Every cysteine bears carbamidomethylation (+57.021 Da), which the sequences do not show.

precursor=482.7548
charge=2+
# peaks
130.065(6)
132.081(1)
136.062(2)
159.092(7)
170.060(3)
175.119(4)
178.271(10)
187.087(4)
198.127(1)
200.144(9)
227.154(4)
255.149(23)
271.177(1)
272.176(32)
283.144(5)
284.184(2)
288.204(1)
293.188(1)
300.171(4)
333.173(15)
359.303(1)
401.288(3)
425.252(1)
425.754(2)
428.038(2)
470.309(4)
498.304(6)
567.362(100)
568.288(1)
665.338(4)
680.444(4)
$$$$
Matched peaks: 175.119 -> y1 +R, 288.204 -> y2 +L, 401.288 -> y3 +I, 568.288 -> y4 +S(ph), 665.338 -> y5 +P, 333.173 -> y5++, 300.171 -> b2 +WL, 271.177 -> y2-NH3, 470.309 -> y4-H3PO4, 567.362 -> y5-H3PO4, 284.184 -> y5-H3PO4++, 680.444 -> y6-H3PO4, 272.176 -> a2, 159.092 -> imm(W)
Candidate sequences:
- WLPS(ph)ILR (99%)
Molecular formula: C43H70N11O12P | Mass error: +0.8 ppm | Matched intensity: 69% | Precursor neutral mass: 963.495 Da | Order not shown by the fragments: W1-L2

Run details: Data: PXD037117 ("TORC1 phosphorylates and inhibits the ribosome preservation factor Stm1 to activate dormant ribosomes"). The study's record names Saccharomyces cerevisiae and Homo sapiens. The sample: extract: phosphopeptides (Fe(III)-IMAC enrichment). Spectra from Orbitrap Fusion Lumos.